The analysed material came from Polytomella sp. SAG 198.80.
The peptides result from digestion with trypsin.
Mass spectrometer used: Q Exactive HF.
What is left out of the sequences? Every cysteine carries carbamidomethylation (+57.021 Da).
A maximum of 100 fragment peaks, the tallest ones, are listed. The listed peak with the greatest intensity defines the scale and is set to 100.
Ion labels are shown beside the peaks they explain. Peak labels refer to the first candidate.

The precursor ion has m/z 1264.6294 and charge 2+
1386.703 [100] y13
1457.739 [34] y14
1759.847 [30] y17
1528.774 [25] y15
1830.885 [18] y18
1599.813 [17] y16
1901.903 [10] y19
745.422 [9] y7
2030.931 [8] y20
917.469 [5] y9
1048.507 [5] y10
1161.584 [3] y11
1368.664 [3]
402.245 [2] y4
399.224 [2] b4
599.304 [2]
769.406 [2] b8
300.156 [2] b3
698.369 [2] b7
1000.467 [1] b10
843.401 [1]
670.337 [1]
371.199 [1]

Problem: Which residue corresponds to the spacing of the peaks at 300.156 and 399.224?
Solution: The spacing of 99.068 matches valine (V), whose residue mass is 99.068.

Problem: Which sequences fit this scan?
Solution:
1. GLEVVEAACAAAPQLMGDTIEGVAR (confidence 0.99)

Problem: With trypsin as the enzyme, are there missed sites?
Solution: It has none.

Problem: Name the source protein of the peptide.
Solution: methylmalonate-semialdehyde dehydrogenase (CoA acylating) (PPAR00522_LOCUS416, A0A7S0UIT6, Polytomella parva), residues 143 to 167.